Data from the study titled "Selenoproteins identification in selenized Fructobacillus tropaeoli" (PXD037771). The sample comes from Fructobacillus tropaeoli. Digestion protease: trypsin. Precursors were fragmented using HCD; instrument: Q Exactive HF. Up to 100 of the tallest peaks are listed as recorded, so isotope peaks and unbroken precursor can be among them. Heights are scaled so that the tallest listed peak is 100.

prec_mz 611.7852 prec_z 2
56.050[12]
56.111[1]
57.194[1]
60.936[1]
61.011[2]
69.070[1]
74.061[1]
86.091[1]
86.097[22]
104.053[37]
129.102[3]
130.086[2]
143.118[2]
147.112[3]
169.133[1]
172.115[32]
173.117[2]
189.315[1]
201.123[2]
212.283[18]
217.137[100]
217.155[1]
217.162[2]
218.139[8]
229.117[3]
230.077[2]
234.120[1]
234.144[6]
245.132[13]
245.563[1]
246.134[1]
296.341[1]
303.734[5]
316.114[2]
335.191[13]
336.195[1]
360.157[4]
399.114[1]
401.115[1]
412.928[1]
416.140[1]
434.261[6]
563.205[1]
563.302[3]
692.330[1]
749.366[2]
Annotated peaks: 147.112 -> y_1, 234.144 -> y_2, 335.191 -> y_3, 434.261 -> y_4, 563.302 -> y_5, 749.366 -> y_7, 245.132 -> b_2, 360.157 -> b_3, 129.102 -> y_1-H2O, 130.086 -> y_1-NH3, 217.137 -> a_2, 201.123 -> int VT, 229.117 -> int ID, 230.077 -> int DN, 316.114 -> int GEE, 416.140 -> int DNGE, 74.061 -> T immonium, 86.097 -> L/I immonium, 104.053 -> M immonium, 218.139 -> a_2 isotope, 246.134 -> b_2 isotope, 336.195 -> y_3 isotope
Proposed sequence: MIDNGEEVTSK
Posterior probability: 0.99
Molecular formula: C49H83N13O21S | Calculated mass: 1221.5547 Da | Matched intensity: 72% | Backbone bonds with an ion: 8 of 10 | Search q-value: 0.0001 | Source protein: Glucokinase (FTRO_0030260, A0A3F3H0D9) | Location: 214-224 | Organism: Fructobacillus tropaeoli | Stretches of unproven order: M1-I2, G5-E6